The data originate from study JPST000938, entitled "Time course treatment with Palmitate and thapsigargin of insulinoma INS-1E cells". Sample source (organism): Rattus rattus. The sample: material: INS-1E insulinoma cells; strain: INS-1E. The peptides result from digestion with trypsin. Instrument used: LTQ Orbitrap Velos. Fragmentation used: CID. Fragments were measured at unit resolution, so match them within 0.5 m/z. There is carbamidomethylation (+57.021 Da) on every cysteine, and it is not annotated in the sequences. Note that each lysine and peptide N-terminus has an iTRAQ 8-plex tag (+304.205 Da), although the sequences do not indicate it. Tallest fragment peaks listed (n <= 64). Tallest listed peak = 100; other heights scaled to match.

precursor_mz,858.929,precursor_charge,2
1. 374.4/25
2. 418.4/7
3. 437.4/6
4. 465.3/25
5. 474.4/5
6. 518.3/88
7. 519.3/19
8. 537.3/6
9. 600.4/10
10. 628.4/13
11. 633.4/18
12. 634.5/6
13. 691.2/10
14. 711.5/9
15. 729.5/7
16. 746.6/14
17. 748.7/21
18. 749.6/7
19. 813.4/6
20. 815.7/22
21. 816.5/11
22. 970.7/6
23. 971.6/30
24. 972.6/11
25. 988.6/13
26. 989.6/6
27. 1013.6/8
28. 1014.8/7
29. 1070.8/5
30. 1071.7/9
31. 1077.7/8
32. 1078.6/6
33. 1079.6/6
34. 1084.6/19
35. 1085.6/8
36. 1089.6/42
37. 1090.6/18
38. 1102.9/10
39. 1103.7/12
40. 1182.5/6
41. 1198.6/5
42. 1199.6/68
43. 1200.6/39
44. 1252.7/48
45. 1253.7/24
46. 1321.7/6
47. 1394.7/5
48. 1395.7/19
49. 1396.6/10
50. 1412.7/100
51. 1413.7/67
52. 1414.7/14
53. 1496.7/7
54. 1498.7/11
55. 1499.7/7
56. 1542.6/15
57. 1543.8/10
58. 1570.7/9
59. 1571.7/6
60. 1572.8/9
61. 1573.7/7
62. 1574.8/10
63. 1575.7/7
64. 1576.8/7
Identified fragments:
- a1, 437.4
- b1, 465.3
- y4, 518.3
- y4 iso1, 519.3
- a2, 600.4
- b2, 628.4
- y5, 633.4
- y5 iso1, 634.5
- b3-18, 711.5
- y6, 746.6
- y8-18, 970.7
- b5, 971.6
- b5 iso1, 972.6
- y8, 988.6
- y8 iso1, 989.6
- y9-18, 1071.7
- b6, 1084.6
- b6 iso1, 1085.6
- y9, 1089.6
- y9 iso1, 1090.6
- b7-17, 1182.5
- b7, 1199.6
- b7 iso1, 1200.6
- y10, 1252.7
- y10 iso1, 1253.7
Interpretation: CYTQNIDTLER
Posterior probability: 99%
Modified residues: only the fixed ones
Formula: C65[13C]7H117N20[15N]O25S
Matched intensity: 52%
Cleavages seen: 6 of 10
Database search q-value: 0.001
Neutral mass: 1715.843 Da
Order taken from the database: Q4-N5, T8-R11